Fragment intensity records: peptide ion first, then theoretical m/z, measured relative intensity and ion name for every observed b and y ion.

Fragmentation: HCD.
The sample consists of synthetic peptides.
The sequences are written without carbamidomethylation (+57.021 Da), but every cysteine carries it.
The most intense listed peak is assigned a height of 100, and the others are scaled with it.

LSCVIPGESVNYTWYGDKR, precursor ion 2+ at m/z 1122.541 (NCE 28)
175.119 [2](y1+) 303.214 [26](y2+) 361.154 [26](b3+) 460.222 [87](b4+) 475.262 [6](y4+)
573.307 [31](b5+) 638.326 [7](y5+) 670.359 [2](b6+) 824.405 [8](y6+) 836.392 [100](y14++)
856.423 [4](b8+) 892.934 [16](y15++) 925.453 [8](y7+) 942.468 [2](y16++) 1022.483 [9](y17++)
1065.999 [4](y18++) 1088.516 [6](y8+) 1202.559 [10](y9+) 1388.659 [9](y11+) 1574.723 [2](y13+)
1671.776 [73](y14+) 1784.860 [2](y15+)

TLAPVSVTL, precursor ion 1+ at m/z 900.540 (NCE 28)
215.139 [8](b2+) 233.150 [9](y2+) 286.176 [12](b3+) 332.218 [1](y3+) 383.229 [48](b4+)
419.250 [5](y4+) 482.297 [17](b5+) 518.318 [1](y5+) 569.329 [14](b6+) 615.371 [100](y6+)
668.398 [22](b7+) 686.408 [23](y7+) 769.445 [6](b8+)

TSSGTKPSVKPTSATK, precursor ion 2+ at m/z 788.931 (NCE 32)
189.087 [7](b2+) 248.160 [8](y2+) 434.188 [11](b5+) 562.283 [7](b6+) 604.330 [43](y6+)
651.375 [10](y13++) 659.336 [7](b7+) 694.891 [16](y14++) 715.878 [8](b15++) 732.425 [12](y7+)
738.407 [9](y15++) 973.531 [10](b10+) 1015.578 [100](y10+) 1143.673 [10](y11+)

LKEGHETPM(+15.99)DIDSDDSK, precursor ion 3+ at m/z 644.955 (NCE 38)
147.113 [25](y1+) 234.145 [100](y2+) 242.186 [11](b2+) 347.680 [4](b6++) 349.172 [34](y3+)
371.229 [7](b3+) 398.203 [3](b7++) 446.730 [6](b8++) 464.199 [14](y4+) 520.247 [4](b9++)
551.231 [54](y5+) 565.309 [10](b5+) 569.732 [18](y10++) 577.761 [12](b10++) 666.258 [71](y6+)
694.352 [13](b6+) 735.332 [1](b13++) 779.342 [28](y7+) 795.400 [24](b7+) 846.339 [2](y15++)
894.369 [37](y8+) 1041.404 [12](y9+) 1138.457 [11](y10+) 1154.515 [5](b10+) 1239.505 [2](y11+)

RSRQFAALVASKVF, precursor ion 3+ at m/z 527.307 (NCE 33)
166.086 [21](y1+) 197.128 [1](y3++) 200.624 [1](b3++) 265.155 [12](y2+) 338.188 [1](b5++)
373.706 [1](b6++) 393.250 [1](y3+) 400.242 [1](b3+) 409.225 [2](b7++) 465.767 [11](b8++)
480.282 [1](y4+) 515.301 [23](b9++) 550.820 [56](b10++) 551.319 [26](y5+) 594.336 [78](b11++)
650.387 [3](y6+) 658.383 [100](b12++) 707.917 [3](b13++) 1029.595 [1](b9+)

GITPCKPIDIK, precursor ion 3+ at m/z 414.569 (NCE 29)
147.113 [49](y1+) 171.113 [49](b2+) 260.197 [100](y2+) 272.160 [10](b3+) 293.184 [5](y5++)
375.224 [10](y3+) 437.247 [15](y7++) 485.773 [63](y8++) 488.308 [3](y4+) 536.297 [22](y9++)
585.361 [45](y5+) 713.456 [17](y6+) 873.486 [20](y7+) 970.539 [2](y8+)

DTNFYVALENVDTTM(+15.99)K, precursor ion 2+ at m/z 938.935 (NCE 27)
147.113 [1](y1+) 217.082 [5](b2+) 294.148 [6](y2+) 331.125 [36](b3+) 395.196 [10](y3+)
478.193 [44](b4+) 496.244 [14](y4+) 611.271 [19](y5+) 641.257 [23](b5+) 700.342 [1](y12++)
710.339 [9](y6+) 740.325 [17](b6+) 773.877 [1](y13++) 811.362 [13](b7+) 824.382 [26](y7+)
924.446 [6](b8+) 953.424 [40](y8+) 1053.489 [3](b9+) 1066.509 [43](y9+) 1137.546 [100](y10+)
1236.614 [62](y11+) 1266.600 [4](b11+) 1399.677 [40](y12+) 1546.746 [7](y13+)

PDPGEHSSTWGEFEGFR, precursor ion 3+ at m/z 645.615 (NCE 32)
175.119 [43](y1+) 213.087 [99](b2+) 317.135 [13](b6++) 322.187 [5](y2+) 328.164 [7](y5++)
360.651 [7](b7++) 379.209 [45](y3+) 404.167 [5](b8++) 496.204 [8](b5+) 508.251 [29](y4+)
633.263 [4](b6+) 655.320 [61](y5+) 720.321 [22](y12++) 784.362 [19](y6+) 813.353 [7](y14++)
841.384 [83](y7+) 861.879 [100](y15++) 908.374 [10](b9+) 919.392 [7](y16++) 1027.463 [26](y8+)
1128.511 [13](y9+) 1215.543 [19](y10+) 1302.575 [25](y11+)

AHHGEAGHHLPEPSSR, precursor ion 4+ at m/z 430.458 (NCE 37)
173.585 [2](b3++) 175.119 [15](y1+) 209.103 [32](b2+) 223.622 [14](y4++) 262.151 [8](y2+)
266.617 [3](b5++) 288.143 [1](y5++) 302.135 [2](b6++) 312.139 [3](b9+++) 330.646 [1](b7++)
336.669 [2](y6++) 346.162 [8](b3+) 349.183 [34](y3+) 349.834 [1](b10+++) 399.176 [8](b8++)
403.184 [4](b4+) 446.236 [100](y4+) 467.705 [25](b9++) 524.247 [6](b10++) 532.226 [5](b5+)
575.278 [5](y5+) 594.299 [1](y11++) 603.263 [3](b6+) 637.295 [2](b12++) 660.285 [11](b7+)
672.331 [25](y6+) 785.415 [2](y7+) 797.344 [29](b8+) 922.474 [1](y8+) 934.403 [1](b9+)

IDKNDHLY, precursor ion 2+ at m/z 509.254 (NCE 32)
182.081 [26](y1+) 229.118 [19](b2+) 295.165 [24](y2+) 331.151 [1](y5++) 357.213 [2](b3+)
362.175 [44](b6++) 395.198 [29](y6++) 418.717 [15](b7++) 432.224 [21](y3+) 452.712 [44](y7++)
471.256 [4](b4+) 547.251 [9](y4+) 586.283 [7](b5+) 661.294 [27](y5+) 723.342 [100](b6+)
789.389 [34](y6+) 836.426 [5](b7+) 904.416 [63](y7+)

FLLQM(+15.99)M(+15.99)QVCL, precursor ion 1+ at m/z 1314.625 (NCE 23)
649.338 [5](b5+) 666.295 [8](y5+) 796.373 [11](b6+) 813.330 [13](y6+) 924.432 [25](b7+)
941.389 [15](y7+) 1023.500 [100](b8+) 1054.473 [17](y8+) 1183.531 [33](b9+)

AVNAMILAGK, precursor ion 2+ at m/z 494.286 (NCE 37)
147.113 [21](y1+) 171.113 [82](b2+) 204.134 [59](y2+) 275.171 [100](y3+) 285.156 [40](b3+)
356.193 [11](b4+) 388.255 [94](y4+) 487.233 [2](b5+) 501.340 [50](y5+) 632.380 [44](y6+)
703.417 [29](y7+) 713.401 [9](b7+) 817.460 [48](y8+)